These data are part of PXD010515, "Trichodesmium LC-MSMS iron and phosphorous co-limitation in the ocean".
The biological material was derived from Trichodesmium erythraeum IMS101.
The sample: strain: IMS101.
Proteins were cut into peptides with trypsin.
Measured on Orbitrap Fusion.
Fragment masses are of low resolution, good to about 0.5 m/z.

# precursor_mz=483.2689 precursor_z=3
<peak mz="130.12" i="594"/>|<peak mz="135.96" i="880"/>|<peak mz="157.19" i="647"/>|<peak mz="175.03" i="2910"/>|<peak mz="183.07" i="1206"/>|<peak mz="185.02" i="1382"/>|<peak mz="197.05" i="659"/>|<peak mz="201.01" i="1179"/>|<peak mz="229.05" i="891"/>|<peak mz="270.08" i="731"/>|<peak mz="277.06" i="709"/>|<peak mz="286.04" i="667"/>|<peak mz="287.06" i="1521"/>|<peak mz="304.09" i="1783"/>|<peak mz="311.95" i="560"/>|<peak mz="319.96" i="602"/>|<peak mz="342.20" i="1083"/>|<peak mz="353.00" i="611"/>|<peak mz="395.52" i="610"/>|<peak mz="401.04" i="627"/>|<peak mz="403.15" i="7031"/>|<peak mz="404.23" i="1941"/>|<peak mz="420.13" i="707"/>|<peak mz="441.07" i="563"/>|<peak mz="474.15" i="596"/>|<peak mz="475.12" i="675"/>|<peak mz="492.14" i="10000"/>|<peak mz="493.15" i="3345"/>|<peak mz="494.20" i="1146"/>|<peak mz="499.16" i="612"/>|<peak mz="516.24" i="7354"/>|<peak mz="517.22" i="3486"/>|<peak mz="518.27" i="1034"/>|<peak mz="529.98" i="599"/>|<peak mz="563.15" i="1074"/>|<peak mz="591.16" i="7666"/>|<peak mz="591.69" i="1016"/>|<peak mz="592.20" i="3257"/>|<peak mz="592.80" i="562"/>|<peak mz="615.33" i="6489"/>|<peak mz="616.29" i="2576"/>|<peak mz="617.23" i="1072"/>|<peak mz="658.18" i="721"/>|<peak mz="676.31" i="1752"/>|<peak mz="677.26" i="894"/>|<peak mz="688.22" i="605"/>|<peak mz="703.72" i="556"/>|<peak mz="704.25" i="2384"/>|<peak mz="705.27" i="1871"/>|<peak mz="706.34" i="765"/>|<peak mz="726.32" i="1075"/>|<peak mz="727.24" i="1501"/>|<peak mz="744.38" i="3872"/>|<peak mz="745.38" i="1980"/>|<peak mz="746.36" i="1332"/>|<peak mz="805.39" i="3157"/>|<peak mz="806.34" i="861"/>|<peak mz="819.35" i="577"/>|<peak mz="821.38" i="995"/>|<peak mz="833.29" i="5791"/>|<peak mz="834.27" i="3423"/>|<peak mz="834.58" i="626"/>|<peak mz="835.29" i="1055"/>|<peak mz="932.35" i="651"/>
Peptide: RYGDVLEVIVER
Confidence: 99%
Other candidates: n/a
Modified residues: none
Theoretical neutral mass: 1446.7831 Da
Precursor mass error: +1.2 ppm
Explained intensity: 64%
Backbone bonds with an ion: 9 of 11
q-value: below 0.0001
Protein: Arsenite-activated ATPase ArsA (Tery_2327, Q112M5)
Order taken from the database: R1-Y2, G3-D4
Peaks accounted for: Imm-Y (135.96), y(1) (175.03), y(2)-H2O (286.04), y(2)-NH3 (287.06), y(2) (304.09), b(2) (319.96), y(3) (403.15), y(3) isotope (404.23), b(4)-H2O (474.15), b(4)-NH3 (475.12), b(4) (492.14), b(4) isotope (493.15), y(4)-NH3 (499.16), y(4) (516.24), b(5) (591.16), y(5) (615.33), y(5) isotope (616.29), b(6) (704.25), y(6)-H2O (726.32), y(6) (744.38), y(6) isotope (745.38), b(7) (833.29), b(7) isotope (834.27), b(8) (932.35)